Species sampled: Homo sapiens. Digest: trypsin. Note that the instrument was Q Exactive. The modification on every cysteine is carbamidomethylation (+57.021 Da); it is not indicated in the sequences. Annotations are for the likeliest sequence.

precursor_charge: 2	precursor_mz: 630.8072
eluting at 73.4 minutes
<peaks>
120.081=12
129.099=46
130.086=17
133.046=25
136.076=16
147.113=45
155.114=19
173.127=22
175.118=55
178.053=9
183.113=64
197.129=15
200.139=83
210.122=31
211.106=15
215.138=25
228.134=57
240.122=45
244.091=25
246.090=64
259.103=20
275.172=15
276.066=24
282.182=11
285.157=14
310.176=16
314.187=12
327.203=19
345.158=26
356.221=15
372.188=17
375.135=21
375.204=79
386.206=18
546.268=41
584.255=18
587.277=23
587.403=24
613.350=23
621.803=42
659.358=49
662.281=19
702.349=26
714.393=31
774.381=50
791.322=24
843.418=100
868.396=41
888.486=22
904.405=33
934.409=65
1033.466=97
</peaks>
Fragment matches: 147.11 -> y1, 375.20 -> y3, 546.27 -> y5, 659.36 -> y6, 774.38 -> y7, 934.41 -> y8, 1033.47 -> y9, 228.13 -> b2, 327.20 -> b3, 130.09 -> y1-NH3, 210.12 -> b2-H2O, 211.11 -> b2-NH3, 310.18 -> b3-NH3, 584.26 -> b5-H2O, 868.40 -> b8-H2O, 200.14 -> a2, 621.80 -> precursor-H2O++, 276.07 -> int CD, 285.16 -> int LGN, 375.14 -> int VCD
Potential peptides:
#1 QVVCDLGNPMK, 99%
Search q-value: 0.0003
Organism: Homo sapiens
Measured neutral mass: 1259.600 Da
Stretches of unproven order: Q1-V2, G7-N8, P9-M10